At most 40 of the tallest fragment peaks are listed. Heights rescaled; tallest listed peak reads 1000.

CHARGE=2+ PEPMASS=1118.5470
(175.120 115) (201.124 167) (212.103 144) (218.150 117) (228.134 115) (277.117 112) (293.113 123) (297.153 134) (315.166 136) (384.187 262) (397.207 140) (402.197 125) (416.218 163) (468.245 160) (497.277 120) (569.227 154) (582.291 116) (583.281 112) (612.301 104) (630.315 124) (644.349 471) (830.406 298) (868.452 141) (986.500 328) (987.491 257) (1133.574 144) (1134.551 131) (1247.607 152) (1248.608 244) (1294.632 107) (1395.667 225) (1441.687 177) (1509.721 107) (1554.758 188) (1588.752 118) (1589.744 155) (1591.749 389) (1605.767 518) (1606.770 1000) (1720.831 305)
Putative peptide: EYFEILFDNNKFTELDAK [90%]
Mass error: +2.6 ppm
Bonds covered: 6 of 17
Observed mass: 2235.079 Da
Order not fixed by the main ion series: E1-Y2, F3-E4, D8-D16, A17-K18
Interpreted peaks: 201.124 (y2-17), 218.150 (y2), 293.113 (b2), 315.166 (y3-18), 569.227 (b4), 1294.632 (y11), 1395.667 (b11-18), 1441.687 (y12), 1554.758 (y13)
Further peaks fit a co-eluting peptide: LSNSINPNFNFGVTFNASYK/2 at m/z 1117.55, with 397.207 (y3), 402.197 (b4), 468.245 (y4), 582.291 (y5), 830.406 (y7), 986.500 (y9), 987.491 (b9), 1247.607 (y11), 1248.608 (b11), 1605.767 (y14)

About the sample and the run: The sample analysed here came from Maribacter sp. MAR_2009_72. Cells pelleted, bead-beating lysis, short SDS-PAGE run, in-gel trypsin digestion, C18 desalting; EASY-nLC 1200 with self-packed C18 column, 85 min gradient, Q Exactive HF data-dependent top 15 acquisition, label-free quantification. Conditions of this sample: strain: MAR_2009_72 (DSM 29384); material: cells; medium: HaHa_100V with 0.3 g/L casamino acids; treatment: galactose; dose: 2 g/L; time: harvest at OD600 0.25. The peptides result from digestion with trypsin. MS/MS on Q Exactive HF, fragmentation by HCD.